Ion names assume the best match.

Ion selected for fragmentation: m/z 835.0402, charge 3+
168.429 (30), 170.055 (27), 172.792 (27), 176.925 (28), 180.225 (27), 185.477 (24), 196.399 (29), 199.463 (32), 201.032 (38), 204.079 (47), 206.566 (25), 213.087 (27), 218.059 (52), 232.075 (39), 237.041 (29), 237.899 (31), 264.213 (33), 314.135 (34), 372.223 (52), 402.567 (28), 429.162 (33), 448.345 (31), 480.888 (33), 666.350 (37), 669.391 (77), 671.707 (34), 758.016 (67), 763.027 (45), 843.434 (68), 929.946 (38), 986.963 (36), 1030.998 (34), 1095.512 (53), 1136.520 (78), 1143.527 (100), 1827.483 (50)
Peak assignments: y4 (372.223), y7 +PTV (669.391), y8 +C[+71.0371] (843.434), y19²⁺ (986.963), y22²⁺ +PDT (1143.527), b2 +GC[+57.0215] (218.059), int. PDT (314.135), int. PDTD (429.162)
Rank 1: GC[+57.0215]PDTDGDGIADKDDKC[+71.0371]PTVAGPK
Reliability: outside chance, 35%
Measured neutral mass: 2502.099 Da

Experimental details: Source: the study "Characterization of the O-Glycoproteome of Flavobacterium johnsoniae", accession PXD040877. This one is from Flavobacterium johnsoniae UW101. Experimental condition: strain: UW101; extract: SDS-PAGE gel bands, trypsin digest. The protein sample was treated with trypsin for digestion. Acquisition was done on Orbitrap Fusion Lumos.